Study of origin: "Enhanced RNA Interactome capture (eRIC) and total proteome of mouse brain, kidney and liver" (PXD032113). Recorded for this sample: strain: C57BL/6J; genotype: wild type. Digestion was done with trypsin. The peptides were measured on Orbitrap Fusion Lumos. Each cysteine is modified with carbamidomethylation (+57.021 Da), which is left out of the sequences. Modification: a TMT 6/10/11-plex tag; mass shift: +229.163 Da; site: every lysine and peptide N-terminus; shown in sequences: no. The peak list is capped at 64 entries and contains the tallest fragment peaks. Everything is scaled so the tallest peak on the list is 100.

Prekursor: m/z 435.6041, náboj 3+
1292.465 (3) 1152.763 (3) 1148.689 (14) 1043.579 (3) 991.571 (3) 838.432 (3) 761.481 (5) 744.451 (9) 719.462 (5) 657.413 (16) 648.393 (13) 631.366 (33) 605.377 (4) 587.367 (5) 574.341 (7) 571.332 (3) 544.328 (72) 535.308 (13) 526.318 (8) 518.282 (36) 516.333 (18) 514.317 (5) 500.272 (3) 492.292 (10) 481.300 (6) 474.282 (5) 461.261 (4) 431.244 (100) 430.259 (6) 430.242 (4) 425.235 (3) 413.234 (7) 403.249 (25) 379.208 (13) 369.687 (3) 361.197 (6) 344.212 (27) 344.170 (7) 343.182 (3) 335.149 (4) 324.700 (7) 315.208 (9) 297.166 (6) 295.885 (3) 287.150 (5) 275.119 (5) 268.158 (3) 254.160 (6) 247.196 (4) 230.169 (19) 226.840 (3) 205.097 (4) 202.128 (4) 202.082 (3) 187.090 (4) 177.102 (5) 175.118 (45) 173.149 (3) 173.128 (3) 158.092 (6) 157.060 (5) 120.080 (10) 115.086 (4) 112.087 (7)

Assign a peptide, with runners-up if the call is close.
  NSLILGFRR (prob. 99%)

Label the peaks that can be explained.
b2 431.244, b3 544.328, y1 175.118, y4-NH3 518.282, y5-NH3 631.366, b1 344.212, a2 403.249, cleaved tag 230.169, a3 516.333, b4 657.413, y5 648.393, y4 535.308, immonium F 120.080, y6-NH3 744.451, b3-H2O 526.318, immonium R-NH3 112.087, y5²⁺ 324.700, b2-H2O 413.234, int. GFR 361.197, y8²⁺ 481.300, y1-NH3 158.092, int. GF-CO 177.102, int. LGFR 474.282, y6 761.481, int. GF 205.097, y3-NH3 461.261, y4²⁺ 268.158

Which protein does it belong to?
Leucine-rich PPR motif-containing protein, mitochondrial (Lrpprc, Q6PB66), residues 541 to 549.

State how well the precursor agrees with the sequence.
The error is -1.7 ppm relative to the theoretical m/z of 435.6049.

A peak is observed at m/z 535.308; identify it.
At m/z 535.308 the ion is y4, which denotes the last 4 residues (GFRR), charge 1+.

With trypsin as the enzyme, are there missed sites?
The enzyme failed to cut after R8, giving a count of 1.